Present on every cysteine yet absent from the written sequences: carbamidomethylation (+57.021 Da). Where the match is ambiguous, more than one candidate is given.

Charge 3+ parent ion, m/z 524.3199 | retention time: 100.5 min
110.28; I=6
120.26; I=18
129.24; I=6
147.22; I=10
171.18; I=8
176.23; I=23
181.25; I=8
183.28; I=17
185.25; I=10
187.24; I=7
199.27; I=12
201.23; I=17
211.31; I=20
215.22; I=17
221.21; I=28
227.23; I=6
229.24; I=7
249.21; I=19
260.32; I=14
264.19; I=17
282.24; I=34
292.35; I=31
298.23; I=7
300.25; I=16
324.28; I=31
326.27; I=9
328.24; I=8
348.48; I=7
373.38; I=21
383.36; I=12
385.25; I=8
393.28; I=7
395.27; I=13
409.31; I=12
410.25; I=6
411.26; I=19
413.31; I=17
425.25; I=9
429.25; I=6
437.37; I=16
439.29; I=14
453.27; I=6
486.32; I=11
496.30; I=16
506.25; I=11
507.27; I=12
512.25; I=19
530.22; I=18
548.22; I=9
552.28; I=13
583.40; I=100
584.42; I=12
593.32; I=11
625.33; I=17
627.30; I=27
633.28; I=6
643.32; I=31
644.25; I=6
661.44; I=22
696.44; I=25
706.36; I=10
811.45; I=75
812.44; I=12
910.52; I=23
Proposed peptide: FTPTTLVDLPILLK - near certain
Modified residues: none; Elemental formula: C76H127N15O20; Bond coverage: 10 of 13; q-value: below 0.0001; Precursor neutral mass: 1569.938 Da
Peak labels: 583.40 = y5; 811.45 = y7; 292.35 = y5^2+; 643.32 = b6-18; 696.44 = y6; 910.52 = y8; 661.44 = b6; 373.38 = y3; 249.21 = b2; 512.25 = y9^2+; 530.22 = b5-18; 260.32 = y2; 812.44 = y7 isotope; 584.42 = y5 isotope; 486.32 = y4; 147.22 = y1; 548.22 = b5; 328.24 = b3-18; 187.24 = y3^2+; 644.25 = b6-18 isotope; 633.28 = a6

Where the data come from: Organism(s): Salmonella phage SPN3US. The protease used was trypsin. The experiment used Orbitrap Fusion Lumos as its mass spectrometer. Fragment tolerance: 0.5 m/z.